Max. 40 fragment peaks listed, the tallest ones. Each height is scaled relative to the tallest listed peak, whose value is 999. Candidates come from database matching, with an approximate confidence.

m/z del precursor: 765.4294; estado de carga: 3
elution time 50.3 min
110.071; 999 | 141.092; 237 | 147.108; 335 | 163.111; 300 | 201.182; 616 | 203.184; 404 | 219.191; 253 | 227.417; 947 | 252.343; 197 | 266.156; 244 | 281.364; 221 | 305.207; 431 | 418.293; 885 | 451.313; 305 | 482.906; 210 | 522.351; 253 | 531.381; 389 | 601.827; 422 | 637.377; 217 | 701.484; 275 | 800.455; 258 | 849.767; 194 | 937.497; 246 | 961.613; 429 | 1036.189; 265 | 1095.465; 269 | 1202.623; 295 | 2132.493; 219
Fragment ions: 451.313 is y1 +K[+304.2054] | 522.351 is y2 +A | 637.377 is y3 +D | 800.455 is y4 +Y | 937.497 is y5 +H | 1202.623 is y8 +PPA | 601.827 is y8++ | 418.293 is b1 +[+304.2054]-L | 531.381 is b2 +I | 701.484 is b4 +LG | 961.613 is b6 +LM[+15.9949] | 110.071 is immonium H
Best hit: [+304.2054]-LILGLM[+15.9949]MPPAHYDAK[+304.2054] (strong, 95%)
Calculated monoisotopic mass: 2293.2788 Da
Error: -5.4 ppm
Explained intensity: 48%
Cleavages seen: 10 of 14
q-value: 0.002
Residues the ladder does not order: L3-G4, L5-M6, P8-A10

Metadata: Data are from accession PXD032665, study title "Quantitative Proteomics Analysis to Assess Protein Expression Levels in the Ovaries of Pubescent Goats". This sample is of Capra hircus origin. Experimental condition: strain: Anhui white goat; material: ovary; itraq mix: prepubertal and pubertal ovaries. The proteins had been digested by trypsin. The data come from Q Exactive HF.